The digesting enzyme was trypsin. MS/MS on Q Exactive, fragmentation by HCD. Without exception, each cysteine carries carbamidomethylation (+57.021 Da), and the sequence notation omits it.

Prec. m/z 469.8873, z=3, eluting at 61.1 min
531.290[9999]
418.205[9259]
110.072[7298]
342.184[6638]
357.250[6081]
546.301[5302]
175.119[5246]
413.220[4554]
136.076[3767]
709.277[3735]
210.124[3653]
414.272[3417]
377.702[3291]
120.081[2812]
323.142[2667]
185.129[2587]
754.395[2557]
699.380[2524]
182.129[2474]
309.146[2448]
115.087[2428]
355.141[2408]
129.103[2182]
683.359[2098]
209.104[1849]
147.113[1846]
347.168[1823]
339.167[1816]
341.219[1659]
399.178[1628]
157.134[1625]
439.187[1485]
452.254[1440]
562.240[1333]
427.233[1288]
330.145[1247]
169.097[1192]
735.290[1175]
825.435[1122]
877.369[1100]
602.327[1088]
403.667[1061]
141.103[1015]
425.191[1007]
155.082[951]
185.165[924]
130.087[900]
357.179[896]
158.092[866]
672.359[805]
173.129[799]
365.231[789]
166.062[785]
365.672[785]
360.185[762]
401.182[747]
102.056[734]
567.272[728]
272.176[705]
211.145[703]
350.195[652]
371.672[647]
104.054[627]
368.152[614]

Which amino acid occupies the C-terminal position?
Arginine, i.e. R.

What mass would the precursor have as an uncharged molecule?
Neutral mass: 1406.640 Da; formula: (m/z − 1.00728) × 3.

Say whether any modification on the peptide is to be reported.
Yes, the peptide bears oxidation on M5.

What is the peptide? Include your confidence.
FNHYM[Oxidation]PAIAGDR (confident, 99%)

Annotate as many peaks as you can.
| m/z | ion |
|---|---|
| 175.119 | y1 |
| 347.168 | y3 |
| 418.205 | y4 |
| 531.290 | y5 |
| 602.327 | y6 |
| 699.380 | y7 |
| 350.195 | y7++ |
| 399.178 | b3 |
| 562.240 | b4 |
| 709.277 | b5 |
| 355.141 | b5++ |
| 403.667 | b6++ |
| 877.369 | b7 |
| 439.187 | b7++ |
| 158.092 | y1-NH3 |
| 330.145 | y3-NH3 |
| 401.182 | y4-NH3 |
| 141.103 | int PA-CO |
| 157.134 | int AI-CO |
| 169.097 | int PA |
| 185.129 | int AI |
| 357.179 | int IAGD |
| 104.054 | immonium M |
| 110.072 | immonium H |
| 120.081 | immonium F |
| 136.076 | immonium Y |